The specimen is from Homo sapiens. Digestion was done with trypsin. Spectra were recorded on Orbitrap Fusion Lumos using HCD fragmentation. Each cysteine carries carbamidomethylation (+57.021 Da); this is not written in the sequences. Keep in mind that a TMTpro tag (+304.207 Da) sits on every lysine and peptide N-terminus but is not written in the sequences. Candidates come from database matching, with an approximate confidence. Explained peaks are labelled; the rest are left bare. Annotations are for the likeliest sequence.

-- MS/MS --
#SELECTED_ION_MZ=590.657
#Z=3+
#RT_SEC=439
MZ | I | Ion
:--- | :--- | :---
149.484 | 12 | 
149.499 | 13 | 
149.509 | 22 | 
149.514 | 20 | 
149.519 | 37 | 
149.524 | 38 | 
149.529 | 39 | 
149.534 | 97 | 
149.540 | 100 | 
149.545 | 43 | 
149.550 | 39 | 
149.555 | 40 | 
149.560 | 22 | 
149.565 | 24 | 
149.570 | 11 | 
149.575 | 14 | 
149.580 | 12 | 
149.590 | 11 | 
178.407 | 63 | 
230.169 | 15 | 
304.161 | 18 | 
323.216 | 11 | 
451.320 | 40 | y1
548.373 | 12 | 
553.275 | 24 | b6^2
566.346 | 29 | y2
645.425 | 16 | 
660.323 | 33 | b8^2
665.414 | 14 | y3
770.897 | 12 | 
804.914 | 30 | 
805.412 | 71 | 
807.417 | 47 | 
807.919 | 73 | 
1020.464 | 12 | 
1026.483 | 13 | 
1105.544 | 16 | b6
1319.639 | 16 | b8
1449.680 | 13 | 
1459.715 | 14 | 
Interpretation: RQEEEEVDK
Probability: 0.90
Other contenders: none
Mods: only the fixed ones; Chemical formula: C62[13C]14H126N16[15N]4O27; Calculated mass: 1768.9452 Da; Cleavages seen: 3 of 8; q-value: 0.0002; Protein: G protein pathway suppressor 2 (GPS2, Q13227); Position in protein: 30-38; Stretches of unproven order: R1-E6